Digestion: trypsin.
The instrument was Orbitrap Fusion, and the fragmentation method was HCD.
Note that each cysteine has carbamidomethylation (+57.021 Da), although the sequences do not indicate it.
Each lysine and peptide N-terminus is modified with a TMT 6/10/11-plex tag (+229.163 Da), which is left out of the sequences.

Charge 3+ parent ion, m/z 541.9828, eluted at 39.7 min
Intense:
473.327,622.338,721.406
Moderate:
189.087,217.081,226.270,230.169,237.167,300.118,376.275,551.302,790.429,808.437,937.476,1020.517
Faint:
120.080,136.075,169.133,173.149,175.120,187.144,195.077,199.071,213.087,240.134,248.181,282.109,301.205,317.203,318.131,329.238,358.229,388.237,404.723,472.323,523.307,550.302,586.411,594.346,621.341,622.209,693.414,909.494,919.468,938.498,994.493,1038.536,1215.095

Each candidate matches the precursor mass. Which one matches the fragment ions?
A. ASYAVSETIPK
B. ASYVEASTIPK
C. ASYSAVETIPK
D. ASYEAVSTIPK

A, which is ASYAVSETIPK. Match counts for b and y ions: 12 for A, 9 for B, 10 for C and 9 for D.

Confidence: 99%
Marked peaks:
- y1, 376.275
- y2, 473.327
- y2²⁺, 237.167
- y3, 586.411
- b1, 301.205
- b2, 388.237
- b3, 551.302
- b4, 622.338
- b5, 721.406
- b6, 808.437
- b7, 937.476
- b8, 1038.536
- b6-H2O, 790.429
- b7-H2O, 919.468
- b8-H2O, 1020.517
- a3, 523.307
- a4, 594.346
- a5, 693.414
- internal-SE-CO, 189.087
- internal-SE-H2O, 199.071
- internal-SE, 217.081
- internal-SET-H2O, 300.118
- internal-SET, 318.131
- immonium Y, 136.075
- intact tag, 230.169